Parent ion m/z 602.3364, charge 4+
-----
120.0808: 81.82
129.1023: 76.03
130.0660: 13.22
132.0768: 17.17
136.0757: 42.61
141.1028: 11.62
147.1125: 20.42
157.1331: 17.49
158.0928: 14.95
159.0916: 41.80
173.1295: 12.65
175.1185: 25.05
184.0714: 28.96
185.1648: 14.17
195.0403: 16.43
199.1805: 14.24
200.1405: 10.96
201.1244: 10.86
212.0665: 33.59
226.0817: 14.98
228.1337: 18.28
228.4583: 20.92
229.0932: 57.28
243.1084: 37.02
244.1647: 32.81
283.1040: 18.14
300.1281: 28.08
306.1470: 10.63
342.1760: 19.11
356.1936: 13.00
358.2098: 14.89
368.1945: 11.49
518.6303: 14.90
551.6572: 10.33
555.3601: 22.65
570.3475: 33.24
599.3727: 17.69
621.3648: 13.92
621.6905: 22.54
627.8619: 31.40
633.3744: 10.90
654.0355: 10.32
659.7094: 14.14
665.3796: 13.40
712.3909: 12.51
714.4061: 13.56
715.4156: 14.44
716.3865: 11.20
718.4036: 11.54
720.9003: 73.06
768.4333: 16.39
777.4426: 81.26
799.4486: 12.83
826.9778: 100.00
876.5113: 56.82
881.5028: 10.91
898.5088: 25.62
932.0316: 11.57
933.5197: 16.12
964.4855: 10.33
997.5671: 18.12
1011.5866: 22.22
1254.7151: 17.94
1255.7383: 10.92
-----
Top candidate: NNALNQVVLWDKIVLRGDNPK (secure)
Mods: none
Protein: Signal peptidase complex subunit 3 (SPCS3, P61009)
Residues: 97-117
Organism: Homo sapiens
Order taken from the database: N5-Q6, L15-D18
Fragment annotation: {"y14^2+": 826.9778, "y13^2+": 777.4426, "y1-18": 129.1023, "y12^2+": 720.9003, "b2": 229.0932, "y15^2+": 876.5113, "immonium W": 159.0916, "int NQ": 243.1084, "b2-17": 212.0665, "y10^2+": 570.3475, "y2": 244.1647, "y11^2+": 627.8619, "b3": 300.1281, "y8": 898.5088, "y9": 1011.5866, "y1": 147.1125, "int NQV": 342.1760, "int LN": 228.1337, "b3-17": 283.1040, "y17^2+": 997.5671, "y11": 1254.7151, "y13-18^2+": 768.4333, "y13^3+": 518.6303, "y3": 358.2098, "y17^3+": 665.3796, "int LNQ": 356.1936, "y7": 799.4486, "y12-17^2+": 712.3909, "y16-17^2+": 932.0316, "int LN-28": 200.1405, "y14^3+": 551.6572}

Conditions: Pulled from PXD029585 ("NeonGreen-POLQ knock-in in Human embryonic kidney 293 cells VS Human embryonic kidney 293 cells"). In terms of species, the sample is from Homo sapiens. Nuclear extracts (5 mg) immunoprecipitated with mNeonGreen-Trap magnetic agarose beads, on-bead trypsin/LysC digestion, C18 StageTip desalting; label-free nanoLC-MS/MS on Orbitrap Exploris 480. Sample conditions: strain: HEK-293T; material: nuclear extract; extract: mNeonGreen-Trap immunoprecipitation. Protein digestion was performed with trypsin. The measurements used Orbitrap Exploris 480 as the mass spectrometer and HCD for fragmentation.